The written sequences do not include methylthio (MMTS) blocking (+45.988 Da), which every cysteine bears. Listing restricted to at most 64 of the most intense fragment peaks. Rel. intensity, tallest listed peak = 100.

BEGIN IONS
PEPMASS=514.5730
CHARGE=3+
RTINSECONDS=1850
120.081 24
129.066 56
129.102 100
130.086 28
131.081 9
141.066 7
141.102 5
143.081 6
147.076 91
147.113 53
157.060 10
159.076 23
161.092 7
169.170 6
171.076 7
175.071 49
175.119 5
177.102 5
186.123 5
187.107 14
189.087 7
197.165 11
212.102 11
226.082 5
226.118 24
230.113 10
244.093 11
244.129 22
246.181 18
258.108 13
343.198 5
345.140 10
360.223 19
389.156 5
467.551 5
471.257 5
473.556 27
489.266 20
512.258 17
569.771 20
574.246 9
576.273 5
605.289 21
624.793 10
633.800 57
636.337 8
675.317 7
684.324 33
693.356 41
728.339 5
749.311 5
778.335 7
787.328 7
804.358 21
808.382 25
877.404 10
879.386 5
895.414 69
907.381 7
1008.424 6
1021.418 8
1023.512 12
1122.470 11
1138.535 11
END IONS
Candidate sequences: {"SSTGADKSDGFENVK": "99%"}
Formula: C63H100N18O27 | Calculated mass: 1540.7005 Da | Error: -2.2 ppm | Explained intensity: 82% | Bond coverage: 13 of 14 | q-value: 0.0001 | Source protein: Uncharacterized protein (AXG93_4324s1310, A0A176VZX2)
Identified fragments: y1 (147.113); y2 (246.181); y3 (360.223); y4 (489.266); y5 (636.337); y6 (693.356); y7 (808.382); y8 (895.414); y9 (1023.512); y9 2+ (512.258); y10 (1138.535); y10 2+ (569.771); y11 2+ (605.289); y12 2+ (633.800); y13 2+ (684.324); b2 (175.071); y1-H2O (129.102); y1-NH3 (130.086); y3-NH3 (343.198); y4-H2O (471.257); y8-H2O (877.404); y12-H2O 2+ (624.793); y13-H2O 2+ (675.317); b2-H2O (157.060); b3-H2O (258.108); a2 (147.076); int(GA) (129.066); int(TG-CO) (131.081); int(TG-H2O) (141.066); int(TG) (159.076); int(ST-CO) (161.092); int(ST-H2O) (171.076); int(ST) (189.087); int(TGA-H2O) (212.102); int(EN-H2O) (226.082); int(TGA) (230.113); int(EN) (244.093); int(DK) (244.129); int(TGAD) (345.140); immonium F (120.081)

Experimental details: The biological source of the sample is Marchantia polymorpha. Proteolysis: trypsin. How were the spectra acquired? On Orbitrap Exploris 480, using HCD.